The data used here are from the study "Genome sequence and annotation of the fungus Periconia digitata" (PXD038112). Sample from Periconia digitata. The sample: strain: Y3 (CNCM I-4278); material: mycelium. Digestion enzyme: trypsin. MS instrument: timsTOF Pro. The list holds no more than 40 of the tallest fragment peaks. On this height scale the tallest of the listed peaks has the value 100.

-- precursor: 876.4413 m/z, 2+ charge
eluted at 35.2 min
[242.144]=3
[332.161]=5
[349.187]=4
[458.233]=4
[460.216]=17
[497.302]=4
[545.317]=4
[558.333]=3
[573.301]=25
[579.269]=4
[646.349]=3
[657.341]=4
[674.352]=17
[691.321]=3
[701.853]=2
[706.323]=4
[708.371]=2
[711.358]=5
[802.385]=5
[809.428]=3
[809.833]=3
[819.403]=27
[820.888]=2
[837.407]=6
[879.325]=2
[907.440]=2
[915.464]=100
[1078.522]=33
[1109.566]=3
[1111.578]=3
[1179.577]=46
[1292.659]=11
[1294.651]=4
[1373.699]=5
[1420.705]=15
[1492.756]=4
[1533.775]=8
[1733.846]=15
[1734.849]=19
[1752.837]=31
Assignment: SMLQITYPMENGIVR
Conf.: 90%
Mods: none; Theoretical neutral mass: 1750.8746 Da; Error: -3.7 ppm; Explained intensity: 70%; Backbone bonds with an ion: 7 of 14; Taxon: Periconia digitata
Fragment annotation: 332.161 -> b3+, 458.233 -> y8++, 460.216 -> b4+, 558.333 -> y5+, 573.301 -> b5+, 646.349 -> a6+, 674.352 -> b6+, 701.853 -> y12-H2O++, 819.403 -> b7-H2O+, 837.407 -> b7+, 915.464 -> y8+, 1078.522 -> y9+, 1179.577 -> y10+, 1292.659 -> y11+, 1420.705 -> y12+, 1533.775 -> y13+